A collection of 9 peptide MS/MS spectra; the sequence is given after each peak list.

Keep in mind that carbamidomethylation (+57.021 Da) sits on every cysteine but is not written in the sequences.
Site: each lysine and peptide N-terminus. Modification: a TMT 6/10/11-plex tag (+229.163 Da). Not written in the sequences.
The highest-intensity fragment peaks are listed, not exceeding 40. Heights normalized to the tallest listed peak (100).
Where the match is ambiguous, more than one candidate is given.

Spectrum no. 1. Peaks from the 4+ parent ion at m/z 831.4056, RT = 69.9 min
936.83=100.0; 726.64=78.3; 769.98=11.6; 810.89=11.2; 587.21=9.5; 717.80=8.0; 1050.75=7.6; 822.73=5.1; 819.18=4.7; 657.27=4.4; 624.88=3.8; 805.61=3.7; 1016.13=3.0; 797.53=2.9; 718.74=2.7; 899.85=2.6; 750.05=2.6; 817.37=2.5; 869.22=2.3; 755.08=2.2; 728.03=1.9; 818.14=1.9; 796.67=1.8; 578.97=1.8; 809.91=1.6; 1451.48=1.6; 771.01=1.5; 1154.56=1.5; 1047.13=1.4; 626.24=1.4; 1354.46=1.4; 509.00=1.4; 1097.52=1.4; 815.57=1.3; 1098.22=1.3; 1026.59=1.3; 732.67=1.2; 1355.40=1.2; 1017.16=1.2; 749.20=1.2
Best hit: ENVPEDSRPSTGYPLPPQIFNECQYR
Certainty: strong
Precursor error: +0.2 ppm
Backbone bonds with an ion: 5 of 25
Protein: Adapter Sh3bgrl (Sh3bgrl, Q9JJU8)
Protein positions: 51-76
Fragment annotation:
  936.83 b15++
  726.64 y11++
  1016.13 y7
  750.05 b12++
  869.22 y6
  755.08 y5
  1017.16 y7 iso1

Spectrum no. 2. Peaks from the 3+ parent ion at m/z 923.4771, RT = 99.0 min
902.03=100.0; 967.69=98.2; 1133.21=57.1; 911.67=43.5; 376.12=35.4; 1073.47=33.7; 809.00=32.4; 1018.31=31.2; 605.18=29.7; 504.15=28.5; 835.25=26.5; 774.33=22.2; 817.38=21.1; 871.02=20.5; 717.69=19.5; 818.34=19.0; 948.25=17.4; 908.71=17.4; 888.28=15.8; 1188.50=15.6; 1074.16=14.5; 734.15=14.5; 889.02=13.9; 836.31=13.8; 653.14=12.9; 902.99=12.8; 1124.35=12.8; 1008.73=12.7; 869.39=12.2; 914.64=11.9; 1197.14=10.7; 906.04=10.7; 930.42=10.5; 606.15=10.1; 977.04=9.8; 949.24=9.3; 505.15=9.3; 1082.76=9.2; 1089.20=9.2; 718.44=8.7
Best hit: SQQFEQAADAELSWITETQK
Certainty: strong
Precursor error: +0.9 ppm
Backbone bonds with an ion: 9 of 19
Protein: Dystonin (Dst, Q91ZU6)
Protein positions: 5652-5671
Fragment annotation:
  902.03 b14-H2O++
  967.69 b15++
  1133.21 b18++
  376.12 y1
  1073.47 b17-H2O++
  809.00 b13-H2O++
  1018.31 b16++
  605.18 y3
  504.15 y2
  835.25 y5
  774.33 b12++
  717.69 b11++
  948.25 y6
  734.15 y4
  836.31 y5 iso1
  653.14 b10++
  1197.14 b19++
  930.42 y6-H2O
  606.15 y3 iso1
  949.24 y6 iso1
  505.15 y2 iso1

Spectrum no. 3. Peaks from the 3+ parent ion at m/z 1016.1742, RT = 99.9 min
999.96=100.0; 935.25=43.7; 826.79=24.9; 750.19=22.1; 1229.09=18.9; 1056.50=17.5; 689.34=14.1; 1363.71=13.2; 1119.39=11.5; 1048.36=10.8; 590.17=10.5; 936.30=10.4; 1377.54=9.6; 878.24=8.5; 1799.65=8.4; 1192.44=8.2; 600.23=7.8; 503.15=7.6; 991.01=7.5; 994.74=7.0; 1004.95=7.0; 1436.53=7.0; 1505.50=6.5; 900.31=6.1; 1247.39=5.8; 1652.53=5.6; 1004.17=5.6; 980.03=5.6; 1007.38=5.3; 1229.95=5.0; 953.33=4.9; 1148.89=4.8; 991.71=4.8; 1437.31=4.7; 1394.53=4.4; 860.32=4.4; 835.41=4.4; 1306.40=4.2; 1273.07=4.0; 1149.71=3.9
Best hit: LEQPYFNANAQFFQALGQCSSLQR
Certainty: very strong
Precursor error: +1.2 ppm
Backbone bonds with an ion: 17 of 23
Protein: F-box and leucine-rich repeat protein 18 (Fbxl18, E9PYR1)
Protein positions: 648-671
Fragment annotation:
  999.96 b15++
  935.25 y8
  750.19 y6
  1229.09 b19++
  1056.50 b16++
  689.34 b10++ or y12-NH3++
  1363.71 b22-H2O++
  1119.39 y10
  1048.36 y9
  590.17 y5
  936.30 y8 iso1
  1377.54 b10
  878.24 y7
  1799.65 b13
  1192.44 b8
  600.23 b3
  503.15 y4
  991.01 b15-H2O++
  1436.53 b23++
  1505.50 b11
  900.31 b13++
  1247.39 y11
  1007.38 b6
  1148.89 b18++
  1394.53 y12
  860.32 b5
  835.41 y14++
  1306.40 b9

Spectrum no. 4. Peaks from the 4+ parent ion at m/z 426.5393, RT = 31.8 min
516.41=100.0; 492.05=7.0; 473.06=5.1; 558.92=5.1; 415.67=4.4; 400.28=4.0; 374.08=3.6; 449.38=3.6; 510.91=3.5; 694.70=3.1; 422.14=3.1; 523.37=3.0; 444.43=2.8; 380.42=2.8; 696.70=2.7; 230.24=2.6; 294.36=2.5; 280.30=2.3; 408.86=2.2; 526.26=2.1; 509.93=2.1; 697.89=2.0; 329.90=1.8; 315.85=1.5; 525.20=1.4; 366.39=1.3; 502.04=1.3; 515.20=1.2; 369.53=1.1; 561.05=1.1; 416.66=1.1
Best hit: KATGPGKK
Certainty: strong
Precursor error: +0.3 ppm
Backbone bonds with an ion: 4 of 7
Fragment annotation:
  473.06 y5++
  558.92 y7++
  523.37 y6++
  444.43 y4++
  380.42 b3++
  294.36 b1++
  408.86 b4++

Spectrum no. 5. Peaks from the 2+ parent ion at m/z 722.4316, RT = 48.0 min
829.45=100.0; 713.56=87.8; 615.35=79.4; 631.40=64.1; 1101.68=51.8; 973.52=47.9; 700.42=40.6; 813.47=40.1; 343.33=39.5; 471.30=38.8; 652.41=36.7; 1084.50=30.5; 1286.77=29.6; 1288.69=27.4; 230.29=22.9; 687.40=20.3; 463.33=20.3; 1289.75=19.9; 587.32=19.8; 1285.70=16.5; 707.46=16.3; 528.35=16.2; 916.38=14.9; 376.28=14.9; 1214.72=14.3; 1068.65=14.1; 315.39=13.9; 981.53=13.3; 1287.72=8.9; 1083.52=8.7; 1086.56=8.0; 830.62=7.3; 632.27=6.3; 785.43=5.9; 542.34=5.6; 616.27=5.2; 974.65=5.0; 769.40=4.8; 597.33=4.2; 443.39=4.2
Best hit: IQGSPTPASK
Certainty: very strong
Precursor error: -0.8 ppm
Backbone bonds with an ion: 7 of 9
Protein: Caskin-1 (Caskin1, Q6P9K8)
Protein positions: 1241-1250
Fragment annotation:
  829.45 y6
  713.56 prec-H2O++
  615.35 b4
  631.40 y4
  1101.68 y9
  973.52 y8
  813.47 b6
  343.33 b1
  471.30 b2
  463.33 y2
  587.32 a4
  528.35 b3
  916.38 y7
  376.28 y1
  1068.65 b9
  315.39 a1
  981.53 b8
  1083.52 y9-H2O
  830.62 y6 iso1
  632.27 y4 iso1
  785.43 a6
  542.34 y9-H2O++
  616.27 b4 iso1
  974.65 y8 iso1
  597.33 b4-H2O
  443.39 a2

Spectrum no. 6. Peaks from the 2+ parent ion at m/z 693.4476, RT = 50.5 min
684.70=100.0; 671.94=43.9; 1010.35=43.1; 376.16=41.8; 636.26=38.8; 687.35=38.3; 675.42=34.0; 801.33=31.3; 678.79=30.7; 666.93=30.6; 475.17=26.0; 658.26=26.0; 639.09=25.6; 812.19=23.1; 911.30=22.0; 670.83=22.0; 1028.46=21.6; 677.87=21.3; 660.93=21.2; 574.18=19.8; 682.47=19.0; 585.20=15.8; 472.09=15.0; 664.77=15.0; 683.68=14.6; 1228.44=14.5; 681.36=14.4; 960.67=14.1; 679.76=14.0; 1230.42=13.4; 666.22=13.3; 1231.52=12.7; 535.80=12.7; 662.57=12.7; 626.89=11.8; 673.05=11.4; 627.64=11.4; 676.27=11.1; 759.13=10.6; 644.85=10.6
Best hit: QNINIVVK
Certainty: very strong
Precursor error: -0.1 ppm
Backbone bonds with an ion: 7 of 7
Protein: Intermembrane lipid transfer protein VPS13C (Vps13c, Q8BX70)
Protein positions: 2186-2193
Fragment annotation:
  1010.35 b7
  376.16 y1
  687.35 y4
  801.33 y5
  475.17 y2
  812.19 b5
  911.30 b6
  1028.46 y7
  574.18 y3
  585.20 b3
  472.09 b2

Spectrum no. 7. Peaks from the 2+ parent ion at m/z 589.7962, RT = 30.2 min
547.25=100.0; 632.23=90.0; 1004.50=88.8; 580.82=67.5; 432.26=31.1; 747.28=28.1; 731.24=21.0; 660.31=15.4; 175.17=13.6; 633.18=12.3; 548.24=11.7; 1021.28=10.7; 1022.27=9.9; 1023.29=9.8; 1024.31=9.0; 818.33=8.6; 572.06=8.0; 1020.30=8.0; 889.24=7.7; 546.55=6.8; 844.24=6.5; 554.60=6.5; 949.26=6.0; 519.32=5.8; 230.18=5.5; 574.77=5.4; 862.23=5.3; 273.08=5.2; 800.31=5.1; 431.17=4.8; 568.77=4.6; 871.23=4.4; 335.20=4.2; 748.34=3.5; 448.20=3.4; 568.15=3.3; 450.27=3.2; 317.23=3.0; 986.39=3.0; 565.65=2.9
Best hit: SDDIASADR
Certainty: very strong
Precursor error: +0.1 ppm
Backbone bonds with an ion: 8 of 8
Protein: CaM kinase-like vesicle-associated protein (Camkv, Q3UHL1)
Protein positions: 387-395
Fragment annotation:
  547.25 b3
  632.23 y6
  1004.50 b8
  580.82 prec-H2O++
  432.26 b2
  747.28 y7
  731.24 b5
  660.31 b4
  175.17 y1
  633.18 y6 iso1
  548.24 b3 iso1
  818.33 b6
  889.24 b7
  844.24 y8-H2O
  862.23 y8
  273.08 y2-NH3
  800.31 b6-H2O
  431.17 y4-NH3
  748.34 y7 iso1
  448.20 y4
  317.23 b1
  986.39 b8-H2O

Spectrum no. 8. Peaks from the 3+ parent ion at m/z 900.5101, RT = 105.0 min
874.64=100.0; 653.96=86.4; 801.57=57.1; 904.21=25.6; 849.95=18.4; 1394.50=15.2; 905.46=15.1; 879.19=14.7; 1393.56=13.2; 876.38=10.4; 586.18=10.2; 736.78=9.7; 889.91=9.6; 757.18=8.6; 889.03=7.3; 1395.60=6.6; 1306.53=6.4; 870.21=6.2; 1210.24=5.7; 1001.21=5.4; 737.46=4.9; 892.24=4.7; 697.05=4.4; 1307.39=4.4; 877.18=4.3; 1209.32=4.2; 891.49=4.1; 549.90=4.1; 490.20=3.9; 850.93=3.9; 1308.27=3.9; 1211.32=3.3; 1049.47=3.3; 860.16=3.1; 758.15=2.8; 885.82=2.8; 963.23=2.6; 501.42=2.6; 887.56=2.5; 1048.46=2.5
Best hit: QIASQFPPPPTPPPVDSQPLK
Certainty: strong
Precursor error: -0.6 ppm
Backbone bonds with an ion: 8 of 20
Protein: Ras association (RalGDS/AF-6) and pleckstrin homology domains 1 (Raph1, F2Z3U3)
Protein positions: 869-889
Fragment annotation:
  653.96 y10++
  801.57 y13++
  904.21 b6
  849.95 y14++
  1393.56 b11
  876.38 a6
  586.18 y3
  736.78 b12-H2O++
  889.91 y15-NH3++ or y15-H2O++
  757.18 b5
  1306.53 y10
  1001.21 b7
  892.24 b15++
  1307.39 y10 iso1
  1209.32 y9
  758.15 b5 iso1
  1048.46 b18-H2O++

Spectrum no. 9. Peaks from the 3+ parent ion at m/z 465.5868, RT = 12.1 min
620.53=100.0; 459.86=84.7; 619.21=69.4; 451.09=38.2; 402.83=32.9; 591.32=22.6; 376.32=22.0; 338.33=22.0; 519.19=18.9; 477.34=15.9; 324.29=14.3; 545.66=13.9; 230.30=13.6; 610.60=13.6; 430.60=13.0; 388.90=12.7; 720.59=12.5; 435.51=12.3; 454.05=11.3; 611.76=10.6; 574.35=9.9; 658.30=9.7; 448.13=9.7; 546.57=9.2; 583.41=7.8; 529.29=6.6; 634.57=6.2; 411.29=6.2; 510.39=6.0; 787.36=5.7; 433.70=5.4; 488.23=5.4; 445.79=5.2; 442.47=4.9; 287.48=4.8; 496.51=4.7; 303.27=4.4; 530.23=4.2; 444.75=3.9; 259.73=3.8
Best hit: RCEENTK
Certainty: very strong
Precursor error: -0.3 ppm
Backbone bonds with an ion: 4 of 6
Protein: SEC14-like protein 1 (Sec14l1, A8Y5H7)
Protein positions: 377-383
Fragment annotation:
  402.83 b4++
  591.32 y3
  376.32 y1
  338.33 b3++
  477.34 y2
  720.59 y4
  574.35 y3-NH3
  658.30 b3-NH3
  529.29 b2-NH3
  510.39 b6++
  787.36 b4-NH3

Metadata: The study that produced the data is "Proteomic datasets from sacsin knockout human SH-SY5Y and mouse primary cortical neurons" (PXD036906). Sample organism: Mus musculus. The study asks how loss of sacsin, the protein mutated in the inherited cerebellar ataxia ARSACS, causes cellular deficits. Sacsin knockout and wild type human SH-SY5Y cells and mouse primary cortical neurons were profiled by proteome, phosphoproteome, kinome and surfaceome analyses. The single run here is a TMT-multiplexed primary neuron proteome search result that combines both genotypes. Cleaved with trypsin. Dissociation method: CID. Low-resolution MS/MS; allow 0.5 m/z on fragment masses.